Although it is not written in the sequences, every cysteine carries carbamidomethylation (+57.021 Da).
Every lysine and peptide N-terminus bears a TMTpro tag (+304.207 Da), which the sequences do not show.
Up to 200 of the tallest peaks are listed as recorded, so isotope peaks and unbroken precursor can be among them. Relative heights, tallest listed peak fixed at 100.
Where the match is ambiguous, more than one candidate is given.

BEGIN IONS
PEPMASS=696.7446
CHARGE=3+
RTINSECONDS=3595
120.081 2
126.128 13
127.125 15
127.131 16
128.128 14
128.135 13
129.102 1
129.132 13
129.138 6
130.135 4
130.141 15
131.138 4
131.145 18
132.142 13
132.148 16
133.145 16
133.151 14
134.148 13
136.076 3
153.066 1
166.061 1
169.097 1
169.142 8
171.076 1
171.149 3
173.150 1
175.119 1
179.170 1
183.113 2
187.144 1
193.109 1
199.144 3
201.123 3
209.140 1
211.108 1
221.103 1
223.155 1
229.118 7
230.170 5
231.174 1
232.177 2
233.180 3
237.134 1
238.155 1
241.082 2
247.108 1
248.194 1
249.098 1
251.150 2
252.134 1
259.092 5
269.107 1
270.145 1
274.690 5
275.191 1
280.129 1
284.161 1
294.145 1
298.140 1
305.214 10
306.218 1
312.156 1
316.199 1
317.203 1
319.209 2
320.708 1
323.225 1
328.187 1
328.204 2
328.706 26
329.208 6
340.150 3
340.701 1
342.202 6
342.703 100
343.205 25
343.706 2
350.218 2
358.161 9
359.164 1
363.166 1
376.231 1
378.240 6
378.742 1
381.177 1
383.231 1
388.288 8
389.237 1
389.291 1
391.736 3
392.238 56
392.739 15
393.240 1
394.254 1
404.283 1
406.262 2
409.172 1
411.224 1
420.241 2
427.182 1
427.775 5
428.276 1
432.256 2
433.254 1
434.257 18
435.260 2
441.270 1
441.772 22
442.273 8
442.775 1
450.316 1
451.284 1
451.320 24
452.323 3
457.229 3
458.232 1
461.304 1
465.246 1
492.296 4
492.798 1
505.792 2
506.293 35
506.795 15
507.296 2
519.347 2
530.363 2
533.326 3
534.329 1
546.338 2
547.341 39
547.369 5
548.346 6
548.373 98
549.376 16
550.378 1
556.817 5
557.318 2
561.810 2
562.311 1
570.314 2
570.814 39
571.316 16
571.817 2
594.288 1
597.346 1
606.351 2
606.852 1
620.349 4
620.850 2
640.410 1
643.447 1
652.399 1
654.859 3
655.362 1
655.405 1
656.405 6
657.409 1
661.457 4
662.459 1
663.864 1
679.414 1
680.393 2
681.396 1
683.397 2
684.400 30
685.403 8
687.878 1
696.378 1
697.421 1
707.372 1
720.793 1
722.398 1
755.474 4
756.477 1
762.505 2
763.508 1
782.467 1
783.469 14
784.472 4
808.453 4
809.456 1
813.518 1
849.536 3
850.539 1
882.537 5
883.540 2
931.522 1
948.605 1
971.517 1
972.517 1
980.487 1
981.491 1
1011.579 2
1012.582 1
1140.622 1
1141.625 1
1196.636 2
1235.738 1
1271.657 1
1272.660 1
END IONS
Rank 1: ELHVVEEVSTLPK - confident
Modifications: only the fixed ones; Formula: C82[13C]14H160N18[15N]4O28; Theoretical neutral mass: 2087.2124 Da; Error: -0.2 ppm; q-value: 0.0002; Taxon: Rattus norvegicus; Precursor neutral mass: 2087.212 Da; Order taken from the database: none
Labelled peaks:
| m/z | ion |
|---|---|
| 342.703 | b3^2 |
| 548.373 | y2 |
| 392.238 | b4^2 |
| 570.814 | b7^2 |
| 547.341 | b2 |
| 506.293 | b6^2 |
| 684.400 | b3 |
| 343.205 | b3^2 isotope |
| 451.320 | y1 |
| 441.772 | b5^2 |
| 131.145 | tag reporter |
| 434.257 | b1 |
| 549.376 | y2 isotope |
| 132.148 | tag reporter |
| 127.131 | tag reporter |
| 571.316 | b7^2 isotope |
| 133.145 | tag reporter |
| 130.141 | tag reporter |
| 392.739 | b4^2 isotope |
| 127.125 | tag reporter |
| 506.795 | b6^2 isotope |
| 783.469 | b4 |
| 133.151 | tag reporter |
| 128.128 | tag reporter |
| 128.135 | tag reporter |
| 132.142 | tag reporter |
| 129.132 | tag reporter |
| 126.128 | tag reporter |
| 134.148 | tag reporter |
| 305.214 | cleaved tag |
| 358.161 | internal-VEE |
| 685.403 | b3 isotope |
| 442.273 | b5^2 isotope |
| 229.118 | internal-VE |
| 656.405 | a3 |
| 548.346 | b2 isotope |
| 129.138 | tag reporter |
| 259.092 | internal-EE |
| 274.690 | y2^2 |
| 882.537 | b5 |
| 130.135 | tag reporter |
| 661.457 | y3 |
| 131.138 | tag reporter |
| 784.472 | b4 isotope |
| 620.349 | b8^2 |
| 755.474 | a4 |
| 849.536 | y5 |
| 199.144 | internal-VV |
| 340.150 | internal-VEE-H2O |
| 201.123 | internal-VE-CO |
| 452.323 | y1 isotope |
| 171.149 | internal-VV-CO |
| 457.229 | internal-VVEE |
| 654.859 | b9-H2O^2 |
| 561.810 | b7-H2O^2 |
| 343.706 | b3^2 2nd isotope |
| 571.817 | b7^2 2nd isotope |
| 519.347 | a2 |
| 241.082 | internal-EE-H2O |
| 620.850 | b8^2 isotope |
| 762.505 | y4 |
| 435.260 | b1 isotope |
| 1011.579 | b6 |
| 883.540 | b5 isotope |
| 507.296 | b6^2 2nd isotope |
| 530.363 | y2-H2O |
| 406.262 | a1 |
| 350.218 | internal-LHV |
| 251.150 | internal-LH |
| 655.362 | b9-H2O^2 isotope |
| 359.164 | internal-VEE isotope |
| 657.409 | a3 isotope |
| 328.187 | internal-VVE |
| 1140.622 | b7 |
| 550.378 | y2 2nd isotope |
| 393.240 | b4^2 2nd isotope |
| 756.477 | a4 isotope |
| 211.108 | internal-VE-H2O |
| 237.134 | internal-HV |
| 850.539 | y5 isotope |
| 643.447 | y3-H2O |
| 442.775 | b5^2 2nd isotope |
| 662.459 | y3 isotope |
| 383.231 | b4-H2O^2 |
| 275.191 | y2^2 isotope |
| 1012.582 | b6 isotope |
| 209.140 | internal-HV-CO |
| 562.311 | b7-H2O^2 isotope |
| 223.155 | internal-LH-CO |
| 306.218 | cleaved tag isotope |
| 465.246 | internal-HVVE |
| 663.864 | b9^2 |
| 948.605 | y6 |
| 1141.625 | b7 isotope |
| 458.232 | internal-VVEE isotope |
| 763.508 | y4 isotope |

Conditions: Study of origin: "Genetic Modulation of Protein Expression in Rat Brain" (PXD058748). Organism of origin: Rattus norvegicus. The sample: material: whole brain. Digestion enzyme: trypsin. Mass spectrometer Orbitrap Fusion, fragmentation HCD.